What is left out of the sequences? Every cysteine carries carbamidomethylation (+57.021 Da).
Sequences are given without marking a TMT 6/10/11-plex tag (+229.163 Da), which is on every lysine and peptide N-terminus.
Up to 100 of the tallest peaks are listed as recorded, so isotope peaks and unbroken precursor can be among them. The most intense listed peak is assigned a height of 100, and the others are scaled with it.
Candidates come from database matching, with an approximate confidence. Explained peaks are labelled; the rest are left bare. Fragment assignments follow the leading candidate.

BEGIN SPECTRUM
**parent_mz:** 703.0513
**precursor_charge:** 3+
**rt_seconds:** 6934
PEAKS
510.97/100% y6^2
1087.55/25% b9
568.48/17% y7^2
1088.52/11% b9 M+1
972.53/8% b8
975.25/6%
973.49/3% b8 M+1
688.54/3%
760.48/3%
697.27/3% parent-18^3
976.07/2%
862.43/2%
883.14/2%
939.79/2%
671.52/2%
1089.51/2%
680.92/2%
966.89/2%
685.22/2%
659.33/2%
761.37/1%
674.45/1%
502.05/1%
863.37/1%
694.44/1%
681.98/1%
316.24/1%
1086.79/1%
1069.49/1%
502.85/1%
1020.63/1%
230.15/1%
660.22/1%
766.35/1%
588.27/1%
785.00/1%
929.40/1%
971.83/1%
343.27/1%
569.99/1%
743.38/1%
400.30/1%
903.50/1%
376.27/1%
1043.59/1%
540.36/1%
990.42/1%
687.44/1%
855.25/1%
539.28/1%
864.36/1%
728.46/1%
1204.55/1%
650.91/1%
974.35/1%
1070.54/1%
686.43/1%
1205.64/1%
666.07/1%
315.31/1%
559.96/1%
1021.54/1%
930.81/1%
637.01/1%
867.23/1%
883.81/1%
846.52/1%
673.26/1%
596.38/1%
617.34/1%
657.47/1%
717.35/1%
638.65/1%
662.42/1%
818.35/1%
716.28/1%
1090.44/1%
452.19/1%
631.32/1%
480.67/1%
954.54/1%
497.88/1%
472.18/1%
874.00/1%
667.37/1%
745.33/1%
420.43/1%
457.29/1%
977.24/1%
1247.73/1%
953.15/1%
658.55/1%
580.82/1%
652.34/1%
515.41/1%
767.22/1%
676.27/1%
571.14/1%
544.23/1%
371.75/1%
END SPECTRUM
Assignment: LGSTATPDDPYEVKR (prob. 0.90)
Formula: C87[13C]8H153N21[15N]2O30
Theoretical neutral mass: 2106.1363 Da
Precursor error: -2.0 ppm
Species: Rattus norvegicus
Measured neutral mass: 2106.132 Da
Peptide ends: one end was not made by the enzyme
Order not fixed by the main ion series: L1-D8, P10-R15

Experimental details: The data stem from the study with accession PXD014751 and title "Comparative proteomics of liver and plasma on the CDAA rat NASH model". Origin (species): Rattus norvegicus. The sample: strain: Han Wistar (RjHan:WI); time: 12 weeks on diet; diet: CDAA and CSAA animals mixed in one TMT plex. The digesting enzyme was trypsin. Measured on Orbitrap Fusion Lumos (CID). Fragment masses are of low resolution, good to about 0.5 m/z.